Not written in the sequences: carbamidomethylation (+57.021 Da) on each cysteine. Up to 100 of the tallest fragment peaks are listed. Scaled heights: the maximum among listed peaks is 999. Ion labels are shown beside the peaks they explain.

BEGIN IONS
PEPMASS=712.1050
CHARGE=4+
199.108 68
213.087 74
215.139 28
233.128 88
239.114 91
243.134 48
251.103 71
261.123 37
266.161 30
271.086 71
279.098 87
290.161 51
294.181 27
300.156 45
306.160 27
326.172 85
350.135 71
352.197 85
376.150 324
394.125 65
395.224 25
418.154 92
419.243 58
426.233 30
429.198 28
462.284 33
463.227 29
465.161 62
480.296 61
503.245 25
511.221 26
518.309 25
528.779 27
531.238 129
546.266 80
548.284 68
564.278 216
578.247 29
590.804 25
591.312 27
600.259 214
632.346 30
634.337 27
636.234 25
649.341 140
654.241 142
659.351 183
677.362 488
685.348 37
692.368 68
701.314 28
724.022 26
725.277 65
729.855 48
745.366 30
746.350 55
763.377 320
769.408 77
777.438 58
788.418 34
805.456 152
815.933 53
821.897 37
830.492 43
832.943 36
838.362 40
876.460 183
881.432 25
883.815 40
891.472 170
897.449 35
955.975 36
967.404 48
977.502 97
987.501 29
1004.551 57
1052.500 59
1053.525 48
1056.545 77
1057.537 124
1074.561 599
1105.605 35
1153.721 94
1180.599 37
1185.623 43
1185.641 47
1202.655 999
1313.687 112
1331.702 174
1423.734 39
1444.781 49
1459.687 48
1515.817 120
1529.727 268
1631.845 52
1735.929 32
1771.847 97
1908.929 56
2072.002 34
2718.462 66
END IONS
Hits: no peptide assigned

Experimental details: This one is from Nematostella vectensis. Proteins were subjected to digestion with trypsin. Data acquired on Q Exactive. Processing: isotope clusters collapsed and converted to charge 1; other peaks left as measured.